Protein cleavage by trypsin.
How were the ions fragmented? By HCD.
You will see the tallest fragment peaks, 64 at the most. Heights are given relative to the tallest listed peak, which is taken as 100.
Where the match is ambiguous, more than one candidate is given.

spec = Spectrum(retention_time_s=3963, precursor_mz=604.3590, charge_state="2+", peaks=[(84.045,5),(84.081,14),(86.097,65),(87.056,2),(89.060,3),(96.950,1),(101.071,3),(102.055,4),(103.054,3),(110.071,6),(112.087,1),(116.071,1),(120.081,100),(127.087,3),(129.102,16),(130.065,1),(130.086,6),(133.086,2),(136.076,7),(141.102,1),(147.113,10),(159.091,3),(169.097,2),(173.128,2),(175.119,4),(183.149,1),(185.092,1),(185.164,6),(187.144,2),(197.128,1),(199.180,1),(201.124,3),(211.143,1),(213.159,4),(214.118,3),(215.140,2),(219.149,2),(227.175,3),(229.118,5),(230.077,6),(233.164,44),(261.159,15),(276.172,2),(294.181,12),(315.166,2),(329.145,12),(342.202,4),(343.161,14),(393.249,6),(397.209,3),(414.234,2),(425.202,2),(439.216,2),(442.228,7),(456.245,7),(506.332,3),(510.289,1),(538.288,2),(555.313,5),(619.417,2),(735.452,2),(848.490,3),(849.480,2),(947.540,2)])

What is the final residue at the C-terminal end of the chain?
K, lysine.

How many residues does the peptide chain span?
Number of residues: 10.

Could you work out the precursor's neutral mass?
It is 1206.703 Da, since (m/z − 1.00728) × 2 gives that value.

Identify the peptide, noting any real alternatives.
FLVNDILVFK
Confidence in the match: 99%

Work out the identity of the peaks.
120.081 F immonium
86.097 L/I immonium
233.164 a2
129.102 y1-H2O
261.159 b2
343.161 internal NDI
84.081 K-NH3 immonium
294.181 y2
329.145 internal VND
147.113 y1
456.245 internal NDIL
442.228 internal LVND
185.164 internal LV-CO
230.077 internal ND
393.249 y3
130.086 y1-NH3
229.118 internal DI
342.202 internal DIL
213.159 internal LV
506.332 y4
227.175 internal IL
848.490 y7
201.124 internal DI-CO
214.118 internal VN
87.056 N immonium
619.417 y5
276.172 y2-H2O
199.180 internal IL-CO

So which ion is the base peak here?
m/z 120.081 represents F immonium, namely the immonium ion of phenylalanine.

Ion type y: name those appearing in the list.
y1, y2, y3, y4, y5 and y7.

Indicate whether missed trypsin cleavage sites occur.
None present.